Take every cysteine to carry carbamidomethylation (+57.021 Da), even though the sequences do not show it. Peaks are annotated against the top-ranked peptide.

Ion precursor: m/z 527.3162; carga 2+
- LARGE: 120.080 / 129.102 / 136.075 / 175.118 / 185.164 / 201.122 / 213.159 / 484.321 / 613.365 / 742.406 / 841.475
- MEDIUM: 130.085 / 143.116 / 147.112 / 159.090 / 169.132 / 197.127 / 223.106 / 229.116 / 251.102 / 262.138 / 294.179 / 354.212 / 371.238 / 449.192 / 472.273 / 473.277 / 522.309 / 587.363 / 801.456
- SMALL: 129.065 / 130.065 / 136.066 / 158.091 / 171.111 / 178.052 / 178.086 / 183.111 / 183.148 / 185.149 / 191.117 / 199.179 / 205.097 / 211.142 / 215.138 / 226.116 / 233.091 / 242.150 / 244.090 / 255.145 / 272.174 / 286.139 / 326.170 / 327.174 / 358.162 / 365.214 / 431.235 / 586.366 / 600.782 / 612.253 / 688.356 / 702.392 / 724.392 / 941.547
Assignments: 175.12 y1, 371.24 y3, 484.32 y4, 613.37 y5, 742.41 y6, 841.48 y7, 213.16 b2, 158.09 y1-NH3, 354.21 y3-NH3, 724.39 y6-H2O, 185.16 a2, 169.13 internal PV-CO, 183.15 internal LP-CO, 197.13 internal PV, 201.12 internal VE-CO, 211.14 internal LP, 229.12 internal VE, 358.16 internal VEE
Assignment: LVVEELPVR - 0.99
Modifications: none
Precursor error: -4.9 ppm
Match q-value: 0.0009
Source protein: Titin (TTN, Q8WZ42)
Protein positions: 12132-12140
Protein's organism: Homo sapiens

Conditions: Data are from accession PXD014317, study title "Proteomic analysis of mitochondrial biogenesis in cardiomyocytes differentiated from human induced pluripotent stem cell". The study covers Homo sapiens and Mus musculus. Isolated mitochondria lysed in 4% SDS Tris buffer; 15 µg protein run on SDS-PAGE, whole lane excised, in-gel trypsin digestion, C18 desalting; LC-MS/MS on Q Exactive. The proteins underwent trypsin digestion. MS used: Q Exactive.